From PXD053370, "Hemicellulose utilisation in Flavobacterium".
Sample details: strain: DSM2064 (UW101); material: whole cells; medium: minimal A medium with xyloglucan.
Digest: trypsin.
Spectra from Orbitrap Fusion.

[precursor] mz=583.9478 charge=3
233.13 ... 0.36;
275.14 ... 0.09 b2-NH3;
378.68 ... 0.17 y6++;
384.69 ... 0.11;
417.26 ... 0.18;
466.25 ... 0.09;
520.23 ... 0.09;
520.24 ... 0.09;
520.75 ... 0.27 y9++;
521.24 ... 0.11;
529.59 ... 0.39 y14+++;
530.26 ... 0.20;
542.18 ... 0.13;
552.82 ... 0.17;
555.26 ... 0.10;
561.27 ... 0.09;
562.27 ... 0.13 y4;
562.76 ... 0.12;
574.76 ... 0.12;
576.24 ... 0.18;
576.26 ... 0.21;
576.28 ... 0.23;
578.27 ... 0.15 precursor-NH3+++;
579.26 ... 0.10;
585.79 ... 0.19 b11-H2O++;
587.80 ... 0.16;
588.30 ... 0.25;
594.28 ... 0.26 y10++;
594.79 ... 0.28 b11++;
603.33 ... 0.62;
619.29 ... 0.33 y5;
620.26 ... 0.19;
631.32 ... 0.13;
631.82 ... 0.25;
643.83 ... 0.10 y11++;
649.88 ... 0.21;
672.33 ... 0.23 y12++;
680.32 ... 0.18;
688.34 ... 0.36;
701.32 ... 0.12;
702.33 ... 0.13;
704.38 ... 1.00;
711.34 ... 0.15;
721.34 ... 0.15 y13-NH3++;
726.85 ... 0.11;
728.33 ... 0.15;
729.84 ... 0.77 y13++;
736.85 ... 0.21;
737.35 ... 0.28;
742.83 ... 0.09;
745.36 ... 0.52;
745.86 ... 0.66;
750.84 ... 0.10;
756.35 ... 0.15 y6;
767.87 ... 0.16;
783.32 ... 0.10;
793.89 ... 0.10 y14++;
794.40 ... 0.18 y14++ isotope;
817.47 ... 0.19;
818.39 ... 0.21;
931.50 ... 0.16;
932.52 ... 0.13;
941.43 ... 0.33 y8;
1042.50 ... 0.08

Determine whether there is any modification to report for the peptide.
Yes: deamidation on N3.

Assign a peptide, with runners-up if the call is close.
YKN(+0.98)GVFVGQHGSWNR (0.90)